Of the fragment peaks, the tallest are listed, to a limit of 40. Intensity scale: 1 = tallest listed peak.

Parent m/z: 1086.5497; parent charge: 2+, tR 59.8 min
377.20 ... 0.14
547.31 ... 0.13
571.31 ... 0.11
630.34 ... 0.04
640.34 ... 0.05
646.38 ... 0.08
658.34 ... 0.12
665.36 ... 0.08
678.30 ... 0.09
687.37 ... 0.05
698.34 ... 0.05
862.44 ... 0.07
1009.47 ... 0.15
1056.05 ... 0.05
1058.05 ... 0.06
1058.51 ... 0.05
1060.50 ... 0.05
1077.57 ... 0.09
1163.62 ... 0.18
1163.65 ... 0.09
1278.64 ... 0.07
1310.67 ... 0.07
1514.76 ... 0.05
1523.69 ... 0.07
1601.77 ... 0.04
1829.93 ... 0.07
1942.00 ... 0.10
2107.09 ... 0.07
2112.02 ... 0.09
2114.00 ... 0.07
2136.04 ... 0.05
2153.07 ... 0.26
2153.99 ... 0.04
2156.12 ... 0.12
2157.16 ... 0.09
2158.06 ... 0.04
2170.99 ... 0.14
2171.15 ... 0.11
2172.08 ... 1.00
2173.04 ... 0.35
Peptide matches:
  TEINLSGFM(ox)PGSYIVAVETK	90%
Calculated mass: 2171.0820 Da; Bonds covered: 8 of 19; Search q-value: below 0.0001; Protein's organism: Chryseobacterium nematophagum
Annotated peaks:
2172.08 → precursor
1163.62 → y11
1009.47 → b9
377.20 → y3
547.31 → y5
658.34 → b6
571.31 → b5
1942.00 → y18
646.38 → y6
862.44 → b8
1310.67 → y12
698.34 → b7-NH3
1514.76 → y14
1601.77 → y15
630.34 → a6

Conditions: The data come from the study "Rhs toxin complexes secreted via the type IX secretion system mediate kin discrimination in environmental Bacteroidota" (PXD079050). The sample material stems from Chryseobacterium nematophagum. Digested with trypsin. MS instrument: timsTOF HT.